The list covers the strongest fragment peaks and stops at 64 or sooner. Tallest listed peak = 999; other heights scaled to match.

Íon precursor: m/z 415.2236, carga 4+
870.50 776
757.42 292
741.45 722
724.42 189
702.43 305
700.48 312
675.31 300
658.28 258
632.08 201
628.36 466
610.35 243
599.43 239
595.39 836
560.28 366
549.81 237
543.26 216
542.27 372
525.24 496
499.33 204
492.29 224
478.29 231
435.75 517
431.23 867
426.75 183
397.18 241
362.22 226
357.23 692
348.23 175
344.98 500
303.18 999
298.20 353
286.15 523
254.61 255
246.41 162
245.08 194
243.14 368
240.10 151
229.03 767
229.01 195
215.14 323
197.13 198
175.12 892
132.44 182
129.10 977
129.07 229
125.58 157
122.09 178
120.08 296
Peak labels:
mz,ion
175.12,y(1)
303.18,y(2)
431.23,y(3)
560.28,y(4)
675.31,y(5)
129.10,b(2)++
499.33,b(4)
628.36,b(5)
741.45,b(6)
870.50,b(7)
435.75,b(7)++
492.29,b(8)++
549.81,b(9)++
286.15,y(2)-NH3
542.27,y(4)-H2O
543.26,y(4)-NH3
658.28,y(5)-NH3
610.35,b(5)-H2O
724.42,b(6)-NH3
362.22,b(6)-H2O++
426.75,b(7)-H2O++
215.14,LE-CO internal
243.14,LE internal
245.08,DE internal
Proposed peptide: KKLEELELDEQQR (high, 99%)
PTMs: none
Molecular formula: C70H120N20O26
Mass error: -1.8 ppm
Matched intensity: 58%
Backbone bonds with an ion: 10 of 12
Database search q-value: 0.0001
From protein: Dual specificity mitogen-activated protein kinase kinase 1 (MAP2K1, Q02750)
Location: 35-47
Precursor neutral mass: 1656.865 Da

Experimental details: This sample is of Homo sapiens origin. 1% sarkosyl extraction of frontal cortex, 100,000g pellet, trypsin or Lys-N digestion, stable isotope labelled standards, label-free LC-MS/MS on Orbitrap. Sample conditions: material: frontal cortex; clinical group: Alzheimer's disease. Digestion of the proteins employed Lys-N. Tandem mass spectra were obtained on Orbitrap Eclipse by means of HCD fragmentation.